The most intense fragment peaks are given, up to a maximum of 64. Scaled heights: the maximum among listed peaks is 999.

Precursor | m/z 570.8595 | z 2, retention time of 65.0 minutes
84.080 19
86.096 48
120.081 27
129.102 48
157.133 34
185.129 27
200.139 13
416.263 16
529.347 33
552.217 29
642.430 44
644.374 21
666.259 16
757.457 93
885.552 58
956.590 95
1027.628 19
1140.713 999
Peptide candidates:
1) ALAKDLIQRL | confident
Elemental formula: C51H93N15O14
Mass error: +1.6 ppm
Intensity explained: 89%
Source protein: Ribosomal protein S6 kinase alpha-5 (RPS6KA5, O75582)
Location: 284-293
Observed mass: 1139.704 Da
Matched peaks:
  84.080 imm. K-NH3
  86.096 imm. L/I
  157.133 a2
  185.129 b2
  416.263 y3
  529.347 y4
  642.430 y5
  757.457 y6
  885.552 y7
  956.590 y8
  1140.713 p

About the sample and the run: Taxon: Homo sapiens. The study characterises the HLA class I immunopeptidome of an Ewing sarcoma cell line expressing HLA-A*02:01 to find presented epitopes of the tumour-associated antigen LOXHD1. Cells were analysed before and after interferon gamma exposure, and the eluted peptides were fractionated into pools before LC-MS. Note that the peptides were measured with no protease digestion. The peptides were measured on Orbitrap Fusion.